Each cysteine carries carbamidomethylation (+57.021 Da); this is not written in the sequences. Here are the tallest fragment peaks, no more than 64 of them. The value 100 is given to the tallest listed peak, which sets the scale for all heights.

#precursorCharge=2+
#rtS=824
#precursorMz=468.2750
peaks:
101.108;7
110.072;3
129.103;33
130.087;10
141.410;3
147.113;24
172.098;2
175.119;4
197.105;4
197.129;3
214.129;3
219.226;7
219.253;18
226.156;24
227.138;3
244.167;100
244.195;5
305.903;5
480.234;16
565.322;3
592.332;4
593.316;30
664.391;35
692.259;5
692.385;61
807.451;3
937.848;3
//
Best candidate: GRHEIVPK
Confidence in the match: confident, 99%
Modified residues: none | Chemical formula: C41H70N14O11 | Matched intensity: 86% | Backbone bonds with an ion: 5 of 7 | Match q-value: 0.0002 | From protein: Proteasome subunit alpha type-3 (Psma3, O70435) | Position in protein: 223-230 | Species: Mus musculus | Residues whose order the peaks leave open: G1-R2, H3-E4
Fragment ions:
imm(K)	101.108
imm(H)	110.072
y(1)-H2O	129.103
y(1)-NH3	130.087
y(1)	147.113
b(2)-NH3	197.105
int(VP)	197.129
b(2)	214.129
y(2)-H2O	226.156
y(2)-NH3	227.138
y(2)	244.167
b(4)	480.234
a(5)	565.322
b(5)	593.316
a(6)	664.391
b(6)	692.385

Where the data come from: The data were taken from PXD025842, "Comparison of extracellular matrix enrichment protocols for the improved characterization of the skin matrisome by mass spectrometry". The sample was prepared from Mus musculus. Conditions of this sample: material: back skin; extract: enzymatic decellularization (phospholipase A2). Enzymatic digestion was performed using trypsin. Data were collected on Q Exactive HF.